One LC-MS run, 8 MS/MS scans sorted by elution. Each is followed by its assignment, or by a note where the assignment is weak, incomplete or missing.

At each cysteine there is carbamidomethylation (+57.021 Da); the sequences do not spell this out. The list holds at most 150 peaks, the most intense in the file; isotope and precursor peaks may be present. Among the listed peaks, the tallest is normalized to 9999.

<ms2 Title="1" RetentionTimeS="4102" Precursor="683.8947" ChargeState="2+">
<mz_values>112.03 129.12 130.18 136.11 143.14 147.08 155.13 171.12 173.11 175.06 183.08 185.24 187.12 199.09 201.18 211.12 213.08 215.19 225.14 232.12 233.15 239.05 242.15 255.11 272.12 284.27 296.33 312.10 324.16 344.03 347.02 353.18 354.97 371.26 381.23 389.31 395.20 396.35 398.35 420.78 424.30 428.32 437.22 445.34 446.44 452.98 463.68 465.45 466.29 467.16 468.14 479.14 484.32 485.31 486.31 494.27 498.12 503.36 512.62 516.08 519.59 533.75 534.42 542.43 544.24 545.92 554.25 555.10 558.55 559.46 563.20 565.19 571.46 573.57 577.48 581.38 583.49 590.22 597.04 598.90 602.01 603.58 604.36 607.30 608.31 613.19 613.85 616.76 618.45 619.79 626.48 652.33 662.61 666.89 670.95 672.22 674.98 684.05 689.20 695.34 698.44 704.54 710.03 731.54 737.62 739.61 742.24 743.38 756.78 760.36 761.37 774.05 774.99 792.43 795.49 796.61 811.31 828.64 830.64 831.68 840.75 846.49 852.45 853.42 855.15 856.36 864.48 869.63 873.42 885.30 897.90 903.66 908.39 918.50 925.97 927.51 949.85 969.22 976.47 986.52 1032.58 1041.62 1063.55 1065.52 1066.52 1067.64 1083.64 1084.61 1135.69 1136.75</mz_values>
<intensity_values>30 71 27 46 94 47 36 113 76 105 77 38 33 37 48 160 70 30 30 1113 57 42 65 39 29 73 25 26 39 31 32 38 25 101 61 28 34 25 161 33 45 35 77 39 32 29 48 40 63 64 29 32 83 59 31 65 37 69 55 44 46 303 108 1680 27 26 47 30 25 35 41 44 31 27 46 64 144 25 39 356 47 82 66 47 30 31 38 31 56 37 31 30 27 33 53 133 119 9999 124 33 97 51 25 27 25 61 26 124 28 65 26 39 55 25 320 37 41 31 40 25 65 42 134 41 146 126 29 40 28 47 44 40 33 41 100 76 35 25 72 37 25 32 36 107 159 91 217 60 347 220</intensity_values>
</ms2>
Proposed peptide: GLLPLIAGERDGR [99%]
Assigned peaks:
m/z 542.43: y10^2
m/z 232.12: y2
m/z 598.90: y11^2
m/z 1135.69: b11
m/z 1136.75: b11 iso1
m/z 1083.64: y10
m/z 1066.52: y10-NH3
m/z 743.38: y7-NH3
m/z 171.12: b2
m/z 175.06: y1
m/z 143.14: a2
m/z 1067.64: y10-NH3 iso1
m/z 284.27: b3
m/z 503.36: y4
m/z 760.36: y7
m/z 466.29: a5
m/z 381.23: b4
m/z 1084.61: y10 iso1
m/z 846.49: b9-H2O
m/z 986.52: y9
m/z 761.37: y7 iso1

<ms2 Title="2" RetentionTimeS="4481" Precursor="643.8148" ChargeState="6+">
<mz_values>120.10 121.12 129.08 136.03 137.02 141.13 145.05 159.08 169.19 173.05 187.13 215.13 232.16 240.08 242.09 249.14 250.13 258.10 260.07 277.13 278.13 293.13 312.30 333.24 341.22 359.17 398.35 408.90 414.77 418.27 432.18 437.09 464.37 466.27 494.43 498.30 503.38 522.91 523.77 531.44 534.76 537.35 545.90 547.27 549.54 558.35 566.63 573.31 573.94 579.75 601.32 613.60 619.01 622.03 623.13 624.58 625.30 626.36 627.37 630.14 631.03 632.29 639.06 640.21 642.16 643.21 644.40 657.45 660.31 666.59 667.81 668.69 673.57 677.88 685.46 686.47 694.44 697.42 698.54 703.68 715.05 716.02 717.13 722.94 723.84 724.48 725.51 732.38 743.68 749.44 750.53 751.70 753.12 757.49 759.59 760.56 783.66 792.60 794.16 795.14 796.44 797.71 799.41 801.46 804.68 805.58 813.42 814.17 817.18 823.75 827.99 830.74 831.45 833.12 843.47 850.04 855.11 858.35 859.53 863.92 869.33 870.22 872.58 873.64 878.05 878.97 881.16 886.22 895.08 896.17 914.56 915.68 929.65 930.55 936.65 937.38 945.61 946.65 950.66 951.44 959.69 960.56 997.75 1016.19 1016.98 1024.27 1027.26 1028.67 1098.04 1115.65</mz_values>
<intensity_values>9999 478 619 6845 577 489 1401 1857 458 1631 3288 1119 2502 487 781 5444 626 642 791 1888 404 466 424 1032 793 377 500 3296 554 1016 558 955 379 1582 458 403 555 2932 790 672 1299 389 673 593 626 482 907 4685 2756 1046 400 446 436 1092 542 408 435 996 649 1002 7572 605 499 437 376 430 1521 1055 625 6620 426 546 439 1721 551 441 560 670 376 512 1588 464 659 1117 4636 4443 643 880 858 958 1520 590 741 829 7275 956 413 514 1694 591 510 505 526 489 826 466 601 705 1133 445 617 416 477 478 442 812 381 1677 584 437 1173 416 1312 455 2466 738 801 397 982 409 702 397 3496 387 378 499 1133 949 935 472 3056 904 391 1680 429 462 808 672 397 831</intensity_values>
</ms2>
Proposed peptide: LYEQGETIRIPVAHHDGNYFADADTLDRLEGEGR [99%]
Assigned peaks:
m/z 120.10: F immonium
m/z 631.03: y11^2
m/z 759.59: y14^2
m/z 136.03: Y immonium
m/z 666.59: y12^2
m/z 249.14: a2
m/z 573.31: b5-H2O or y10^2
m/z 723.84: y13^2
m/z 408.90: y7^2
m/z 522.91: y9^2
m/z 232.16: y2
m/z 277.13: b2
m/z 677.88: b18^3
m/z 1016.19: b18^2
m/z 466.27: y8^2
m/z 215.13: y2-NH3
m/z 418.27: y4
m/z 732.38: b19^3
m/z 804.68: b14^2
m/z 660.31: y6
m/z 547.27: y5

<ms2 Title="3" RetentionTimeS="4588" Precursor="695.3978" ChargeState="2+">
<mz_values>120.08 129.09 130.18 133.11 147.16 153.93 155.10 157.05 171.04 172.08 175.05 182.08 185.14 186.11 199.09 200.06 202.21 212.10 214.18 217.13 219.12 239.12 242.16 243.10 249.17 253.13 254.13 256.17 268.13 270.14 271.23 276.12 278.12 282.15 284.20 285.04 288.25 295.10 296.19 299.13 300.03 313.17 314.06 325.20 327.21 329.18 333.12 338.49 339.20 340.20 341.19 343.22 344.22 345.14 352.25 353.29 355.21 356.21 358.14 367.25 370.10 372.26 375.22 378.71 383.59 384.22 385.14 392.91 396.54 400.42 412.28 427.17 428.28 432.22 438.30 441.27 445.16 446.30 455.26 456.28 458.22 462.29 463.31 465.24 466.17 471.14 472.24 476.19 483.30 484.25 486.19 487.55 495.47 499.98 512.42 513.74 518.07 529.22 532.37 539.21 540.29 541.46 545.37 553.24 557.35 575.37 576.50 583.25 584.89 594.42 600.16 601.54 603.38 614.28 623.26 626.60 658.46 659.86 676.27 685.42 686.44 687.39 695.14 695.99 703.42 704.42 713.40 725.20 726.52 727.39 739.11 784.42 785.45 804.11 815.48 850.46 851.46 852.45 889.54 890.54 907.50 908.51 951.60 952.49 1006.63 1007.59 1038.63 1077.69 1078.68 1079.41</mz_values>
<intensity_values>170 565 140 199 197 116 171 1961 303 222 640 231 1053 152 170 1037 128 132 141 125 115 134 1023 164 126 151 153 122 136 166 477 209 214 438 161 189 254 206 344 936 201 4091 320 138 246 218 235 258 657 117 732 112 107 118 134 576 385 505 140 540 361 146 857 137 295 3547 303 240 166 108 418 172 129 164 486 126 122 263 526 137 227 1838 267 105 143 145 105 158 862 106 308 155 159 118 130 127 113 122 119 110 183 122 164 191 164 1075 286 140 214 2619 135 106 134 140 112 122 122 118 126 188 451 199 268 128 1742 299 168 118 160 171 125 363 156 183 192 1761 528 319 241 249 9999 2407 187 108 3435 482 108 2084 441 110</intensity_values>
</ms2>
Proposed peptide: ALQAVGFQISSIR [99%]
Assigned peaks:
m/z 907.50: y8
m/z 313.17: b3
m/z 384.22: b4
m/z 1006.63: y9
m/z 594.42: y11-H2O^2
m/z 908.51: y8 iso1
m/z 1077.69: y10
m/z 157.05: a2 or y1-H2O
m/z 462.29: y4
m/z 850.46: y7
m/z 703.42: y6
m/z 575.37: y5
m/z 185.14: b2
m/z 483.30: b5
m/z 375.22: y3
m/z 175.05: y1
m/z 367.25: b4-NH3
m/z 851.46: y7 iso1
m/z 455.26: a5
m/z 356.21: a4
m/z 1007.59: y9 iso1
m/z 271.23: y2-NH3
m/z 1078.68: y10 iso1
m/z 296.19: b3-NH3
m/z 385.14: b4 iso1
m/z 704.42: y6 iso1
m/z 576.50: y5 iso1
m/z 463.31: y4 iso1
m/z 288.25: y2
m/z 890.54: y8-NH3
m/z 889.54: y8-H2O
m/z 295.10: b3-H2O
m/z 484.25: b5 iso1

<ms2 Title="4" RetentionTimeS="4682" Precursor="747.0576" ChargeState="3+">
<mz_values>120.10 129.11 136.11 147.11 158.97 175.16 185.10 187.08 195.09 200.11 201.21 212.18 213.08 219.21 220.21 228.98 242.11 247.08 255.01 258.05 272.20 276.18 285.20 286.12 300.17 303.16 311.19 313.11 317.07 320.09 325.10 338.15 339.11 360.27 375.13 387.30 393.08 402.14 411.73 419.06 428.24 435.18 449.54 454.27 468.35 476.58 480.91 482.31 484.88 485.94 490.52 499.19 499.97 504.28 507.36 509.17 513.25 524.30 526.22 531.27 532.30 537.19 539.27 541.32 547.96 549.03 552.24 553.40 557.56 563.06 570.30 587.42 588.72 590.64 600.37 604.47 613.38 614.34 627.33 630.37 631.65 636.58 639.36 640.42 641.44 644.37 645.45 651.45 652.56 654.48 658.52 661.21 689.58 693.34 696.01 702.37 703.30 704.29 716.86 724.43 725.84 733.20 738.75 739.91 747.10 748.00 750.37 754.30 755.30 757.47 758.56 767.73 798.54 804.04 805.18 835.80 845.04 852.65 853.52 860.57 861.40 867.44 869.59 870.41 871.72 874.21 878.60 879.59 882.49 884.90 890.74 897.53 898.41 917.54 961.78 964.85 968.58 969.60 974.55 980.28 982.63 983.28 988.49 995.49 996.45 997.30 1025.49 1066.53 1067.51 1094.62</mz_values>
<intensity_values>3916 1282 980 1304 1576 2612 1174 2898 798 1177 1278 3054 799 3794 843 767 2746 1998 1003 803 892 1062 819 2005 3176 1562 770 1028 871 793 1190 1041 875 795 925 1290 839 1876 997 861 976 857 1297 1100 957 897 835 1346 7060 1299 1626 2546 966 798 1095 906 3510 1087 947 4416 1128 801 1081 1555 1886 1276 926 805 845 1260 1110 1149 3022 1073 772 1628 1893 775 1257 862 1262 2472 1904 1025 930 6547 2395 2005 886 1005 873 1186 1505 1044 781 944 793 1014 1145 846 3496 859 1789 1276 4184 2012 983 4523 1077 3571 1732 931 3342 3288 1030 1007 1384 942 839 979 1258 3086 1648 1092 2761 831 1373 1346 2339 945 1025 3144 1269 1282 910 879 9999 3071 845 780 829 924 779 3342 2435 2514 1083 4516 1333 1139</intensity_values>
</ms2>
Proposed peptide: VFGDIHEVVQM(ox)PNLIEVQR [99%]
Assigned peaks:
m/z 968.58: y8
m/z 484.88: y8^2
m/z 644.37: y5
m/z 531.27: y4
m/z 120.10: F immonium
m/z 219.21: a2
m/z 757.47: y6
m/z 798.54: b14^2
m/z 897.53: b8
m/z 969.60: y8 iso1
m/z 175.16: y1
m/z 636.58: b11^2
m/z 645.45: y5 iso1
m/z 247.08: b2
m/z 758.56: y6 iso1
m/z 303.16: y2
m/z 898.41: b8 iso1
m/z 563.06: b10^2
m/z 627.33: y5-NH3 or b11-H2O^2
m/z 276.18: a3
m/z 285.20: y2-H2O
m/z 504.28: a5

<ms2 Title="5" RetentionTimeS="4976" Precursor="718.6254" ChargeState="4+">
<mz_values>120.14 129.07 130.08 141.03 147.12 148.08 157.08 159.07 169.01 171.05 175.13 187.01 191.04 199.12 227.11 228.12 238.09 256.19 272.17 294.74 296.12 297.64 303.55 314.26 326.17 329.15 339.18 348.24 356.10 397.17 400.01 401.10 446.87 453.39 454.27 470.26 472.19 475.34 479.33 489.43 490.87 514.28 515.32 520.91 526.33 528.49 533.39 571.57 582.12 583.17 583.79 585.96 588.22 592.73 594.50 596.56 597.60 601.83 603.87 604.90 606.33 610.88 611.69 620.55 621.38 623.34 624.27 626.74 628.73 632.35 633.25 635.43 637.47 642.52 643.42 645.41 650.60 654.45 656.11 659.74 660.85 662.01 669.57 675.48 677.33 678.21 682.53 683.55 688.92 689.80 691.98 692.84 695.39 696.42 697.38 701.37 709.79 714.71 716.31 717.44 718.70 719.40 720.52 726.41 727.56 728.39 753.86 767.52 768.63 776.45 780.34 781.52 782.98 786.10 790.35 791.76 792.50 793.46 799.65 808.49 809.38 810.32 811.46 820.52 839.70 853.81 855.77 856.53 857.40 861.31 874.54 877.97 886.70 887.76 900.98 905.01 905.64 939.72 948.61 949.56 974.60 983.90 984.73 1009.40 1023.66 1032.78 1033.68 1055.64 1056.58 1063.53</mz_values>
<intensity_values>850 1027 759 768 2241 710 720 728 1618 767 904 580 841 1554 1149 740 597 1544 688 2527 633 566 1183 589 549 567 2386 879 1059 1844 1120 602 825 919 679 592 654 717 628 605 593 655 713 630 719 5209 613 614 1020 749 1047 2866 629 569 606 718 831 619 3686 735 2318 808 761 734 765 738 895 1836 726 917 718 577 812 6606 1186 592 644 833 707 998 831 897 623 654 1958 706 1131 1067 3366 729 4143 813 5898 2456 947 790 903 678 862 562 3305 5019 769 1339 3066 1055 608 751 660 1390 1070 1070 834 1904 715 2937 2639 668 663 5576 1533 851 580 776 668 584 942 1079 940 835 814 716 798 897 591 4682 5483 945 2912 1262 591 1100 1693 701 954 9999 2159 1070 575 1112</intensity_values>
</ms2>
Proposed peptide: HLGQTSALPASPEEAVLDYVPNPRPGR [99%]
Assigned peaks:
m/z 1032.78: y19^2
m/z 642.52: y11^2
m/z 695.39: b7
m/z 808.49: b8
m/z 528.49: y14^3 or y9^2
m/z 905.01: y16^2
m/z 691.98: y12^2
m/z 603.87: y16^3
m/z 688.92: y19^3
m/z 727.56: y13^2
m/z 948.61: y17^2 or a10
m/z 585.96: y10^2
m/z 696.42: y6
m/z 606.33: b6-H2O
m/z 677.33: b7-H2O
m/z 786.10: b16-H2O^2
m/z 809.38: b8 iso1
m/z 776.45: y7-NH3
m/z 1063.53: b11
m/z 856.53: y15^2
m/z 1055.64: y9
m/z 697.38: y6 iso1
m/z 453.39: b9^2
m/z 175.13: y1
m/z 709.79: b14^2
m/z 624.27: b6
m/z 348.24: b7^2
m/z 874.54: y8-H2O or y25^3
m/z 678.21: b7-H2O iso1
m/z 645.41: b13^2
m/z 1056.58: y9 iso1
m/z 329.15: y3

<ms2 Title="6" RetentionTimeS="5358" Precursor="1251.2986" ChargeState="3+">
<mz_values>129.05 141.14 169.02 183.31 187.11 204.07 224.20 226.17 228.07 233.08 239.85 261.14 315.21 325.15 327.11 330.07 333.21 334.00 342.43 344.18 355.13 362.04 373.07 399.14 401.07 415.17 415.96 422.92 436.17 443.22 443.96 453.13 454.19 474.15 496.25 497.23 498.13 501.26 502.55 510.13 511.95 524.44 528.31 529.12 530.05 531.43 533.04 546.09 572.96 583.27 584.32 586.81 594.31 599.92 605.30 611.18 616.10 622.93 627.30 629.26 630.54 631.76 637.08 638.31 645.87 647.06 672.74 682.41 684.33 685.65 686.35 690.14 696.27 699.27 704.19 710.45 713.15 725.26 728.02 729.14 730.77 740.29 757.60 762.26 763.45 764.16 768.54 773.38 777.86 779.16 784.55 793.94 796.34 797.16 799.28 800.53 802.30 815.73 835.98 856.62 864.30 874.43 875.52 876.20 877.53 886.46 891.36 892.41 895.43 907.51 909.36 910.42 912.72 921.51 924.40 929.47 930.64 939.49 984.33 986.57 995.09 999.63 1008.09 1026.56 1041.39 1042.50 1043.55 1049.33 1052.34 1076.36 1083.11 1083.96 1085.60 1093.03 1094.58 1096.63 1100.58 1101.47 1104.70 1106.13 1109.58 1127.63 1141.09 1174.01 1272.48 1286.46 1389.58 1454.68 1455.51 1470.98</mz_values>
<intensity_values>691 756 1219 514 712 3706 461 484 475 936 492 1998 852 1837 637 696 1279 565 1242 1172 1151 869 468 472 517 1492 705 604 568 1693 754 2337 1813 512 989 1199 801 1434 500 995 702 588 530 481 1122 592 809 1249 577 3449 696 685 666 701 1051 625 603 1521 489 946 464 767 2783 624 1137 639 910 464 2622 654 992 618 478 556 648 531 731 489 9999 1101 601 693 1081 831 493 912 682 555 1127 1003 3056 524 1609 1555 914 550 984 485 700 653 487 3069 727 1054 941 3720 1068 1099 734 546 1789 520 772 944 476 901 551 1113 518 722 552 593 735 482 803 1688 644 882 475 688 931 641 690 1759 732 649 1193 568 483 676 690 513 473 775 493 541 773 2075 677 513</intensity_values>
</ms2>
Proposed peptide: M(ox)LTVGDKLPAFTVPVQQGTNALPAGETISDTSYEGK [70%] / M(ox)LTVGDKLPAFTVPVQQGTNALPAGETLSDTSYEGK [25%]
These differ only by I and L, which have the same mass.
Assigned peaks, taking the likeliest candidate:
m/z 728.02: y14^2
m/z 886.46: y8
m/z 204.07: y2
m/z 583.27: y5
m/z 874.43: b8
m/z 784.55: y15^2
m/z 684.33: y6
m/z 1454.68: y14
m/z 261.14: b2
m/z 1093.03: b21^2
m/z 443.22: b4-H2O
m/z 1042.50: b10
m/z 333.21: y3
m/z 1100.58: y10
m/z 344.18: b3-H2O
m/z 645.87: b12^2
m/z 605.30: a6
m/z 496.25: y4
m/z 921.51: b17^2
m/z 233.08: a2
m/z 799.28: y7
m/z 315.21: y3-H2O
m/z 875.52: b8 iso1
m/z 187.11: y2-NH3
m/z 584.32: y5 iso1
m/z 1455.51: y14 iso1
m/z 1043.55: b10 iso1
m/z 1101.47: y10 iso1

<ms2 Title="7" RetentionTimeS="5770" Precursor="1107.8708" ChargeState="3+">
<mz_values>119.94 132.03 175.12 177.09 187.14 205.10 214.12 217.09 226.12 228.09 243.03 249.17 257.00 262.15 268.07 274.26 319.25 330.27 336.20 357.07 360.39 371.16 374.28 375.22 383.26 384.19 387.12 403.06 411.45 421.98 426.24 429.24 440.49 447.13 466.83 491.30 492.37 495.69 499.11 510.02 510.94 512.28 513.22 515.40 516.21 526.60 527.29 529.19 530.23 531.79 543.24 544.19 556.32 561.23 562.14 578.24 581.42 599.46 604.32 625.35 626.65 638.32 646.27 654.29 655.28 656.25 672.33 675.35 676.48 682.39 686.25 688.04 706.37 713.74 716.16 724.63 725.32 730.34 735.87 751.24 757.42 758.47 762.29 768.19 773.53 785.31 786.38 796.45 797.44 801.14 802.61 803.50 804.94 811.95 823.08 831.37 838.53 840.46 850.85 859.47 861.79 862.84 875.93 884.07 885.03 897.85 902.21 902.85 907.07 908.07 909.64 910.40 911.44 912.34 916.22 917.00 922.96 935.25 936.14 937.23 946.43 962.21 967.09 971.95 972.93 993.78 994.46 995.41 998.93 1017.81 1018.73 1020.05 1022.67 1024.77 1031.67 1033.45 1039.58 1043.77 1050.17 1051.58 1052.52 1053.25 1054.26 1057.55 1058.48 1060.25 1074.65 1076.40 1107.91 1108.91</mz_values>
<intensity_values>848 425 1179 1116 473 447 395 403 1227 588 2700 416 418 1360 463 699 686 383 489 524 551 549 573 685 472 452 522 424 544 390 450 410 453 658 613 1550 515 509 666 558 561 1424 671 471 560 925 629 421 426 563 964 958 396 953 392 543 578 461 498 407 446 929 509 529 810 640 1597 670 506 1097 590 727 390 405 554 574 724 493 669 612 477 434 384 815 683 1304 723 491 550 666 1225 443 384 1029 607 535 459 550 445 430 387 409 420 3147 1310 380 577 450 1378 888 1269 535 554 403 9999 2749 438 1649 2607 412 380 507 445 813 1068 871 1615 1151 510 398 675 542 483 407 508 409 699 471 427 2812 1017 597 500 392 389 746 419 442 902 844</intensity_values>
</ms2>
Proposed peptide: GFNQNQLGFTLDGVPLGDM(ox)SYGPTNGLHISR [99%]
Assigned peaks:
m/z 916.22: y17^2
m/z 1051.58: y10
m/z 994.46: y9 or y19^2
m/z 672.33: b6-NH3
m/z 512.28: y4
m/z 907.07: y17-H2O^2
m/z 262.15: y2
m/z 785.31: b7-NH3
m/z 175.12: y1
m/z 177.09: a2
m/z 682.39: y6
m/z 1052.52: y10 iso1
m/z 543.24: b5-H2O
m/z 561.23: b5
m/z 119.94: F immonium
m/z 786.38: b7-NH3 iso1
m/z 375.22: y3
m/z 447.13: b4
m/z 796.45: y7
m/z 205.10: b2
m/z 859.47: b8
m/z 625.35: y5
m/z 562.14: b5 iso1

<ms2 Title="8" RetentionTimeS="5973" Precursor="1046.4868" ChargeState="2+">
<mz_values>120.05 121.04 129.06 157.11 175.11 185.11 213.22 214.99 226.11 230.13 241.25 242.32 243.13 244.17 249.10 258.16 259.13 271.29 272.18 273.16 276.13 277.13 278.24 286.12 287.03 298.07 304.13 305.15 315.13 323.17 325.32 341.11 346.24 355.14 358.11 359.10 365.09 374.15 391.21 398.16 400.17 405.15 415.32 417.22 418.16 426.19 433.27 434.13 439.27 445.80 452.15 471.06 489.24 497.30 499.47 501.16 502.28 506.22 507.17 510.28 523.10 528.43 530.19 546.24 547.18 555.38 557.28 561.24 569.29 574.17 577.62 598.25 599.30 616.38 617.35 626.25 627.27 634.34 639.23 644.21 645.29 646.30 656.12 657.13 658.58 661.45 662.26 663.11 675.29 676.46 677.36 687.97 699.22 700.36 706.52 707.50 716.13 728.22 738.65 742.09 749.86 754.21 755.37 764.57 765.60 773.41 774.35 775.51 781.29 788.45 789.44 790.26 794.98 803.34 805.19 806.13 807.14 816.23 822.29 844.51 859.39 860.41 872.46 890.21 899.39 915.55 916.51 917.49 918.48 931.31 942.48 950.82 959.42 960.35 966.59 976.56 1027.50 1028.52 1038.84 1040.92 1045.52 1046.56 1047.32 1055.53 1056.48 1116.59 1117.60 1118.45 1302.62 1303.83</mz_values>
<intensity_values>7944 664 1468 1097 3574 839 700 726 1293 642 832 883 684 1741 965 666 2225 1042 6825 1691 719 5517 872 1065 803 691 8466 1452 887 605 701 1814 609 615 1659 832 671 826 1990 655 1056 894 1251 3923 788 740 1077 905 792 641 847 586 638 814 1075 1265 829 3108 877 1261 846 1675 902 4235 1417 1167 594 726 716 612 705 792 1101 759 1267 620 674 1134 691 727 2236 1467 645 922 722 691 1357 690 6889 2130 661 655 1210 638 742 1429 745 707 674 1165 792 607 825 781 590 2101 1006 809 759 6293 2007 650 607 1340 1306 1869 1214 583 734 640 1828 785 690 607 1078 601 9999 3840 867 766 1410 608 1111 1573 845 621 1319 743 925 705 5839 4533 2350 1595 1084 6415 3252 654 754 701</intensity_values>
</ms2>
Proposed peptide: GVFENDQWAEGALEEIER [99%]
Assigned peaks:
m/z 916.51: y8
m/z 304.13: y2 or b3
m/z 120.05: F immonium
m/z 675.29: y5
m/z 1116.59: y10
m/z 788.45: y6
m/z 546.24: y4
m/z 417.22: y3
m/z 917.49: y8 iso1
m/z 175.11: y1
m/z 1117.60: y10 iso1
m/z 645.29: b6-NH3
m/z 676.46: y5 iso1
m/z 773.41: y13^2 or b7-NH3
m/z 789.44: y6 iso1
m/z 859.39: y7
m/z 129.06: a2
m/z 547.18: b5
m/z 662.26: b6
m/z 1027.50: y9-H2O
m/z 634.34: a6
m/z 959.42: b8-NH3 or y16-H2O^2
m/z 157.11: b2
m/z 899.39: y8-NH3
m/z 433.27: b4
m/z 286.12: b3-H2O or y2-H2O
m/z 400.17: y3-NH3
m/z 530.19: b5-NH3
m/z 405.15: a4
m/z 418.16: y3 iso1
m/z 860.41: y7 iso1
m/z 1302.62: y11
m/z 644.21: b6-H2O
m/z 276.13: a3
m/z 663.11: b6 iso1

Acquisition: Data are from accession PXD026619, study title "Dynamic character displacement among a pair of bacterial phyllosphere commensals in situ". Species in the dataset: Rhizobium sp. Leaf68 and Sphingomonas sp. Leaf257. Two leaf commensal bacteria, Sphingomonas Leaf257 and Rhizobium Leaf68, were recovered from Arabidopsis phyllosphere after mono- or co-colonization and their proteomes compared. Growth on agar served as a reference to in planta conditions. The aim was to test whether co-occurrence shifts proteome allocation. Digestion of the proteins employed trypsin. MS instrument: Orbitrap Fusion | fragmentation: HCD. Fragment masses are of low resolution, good to about 0.5 m/z.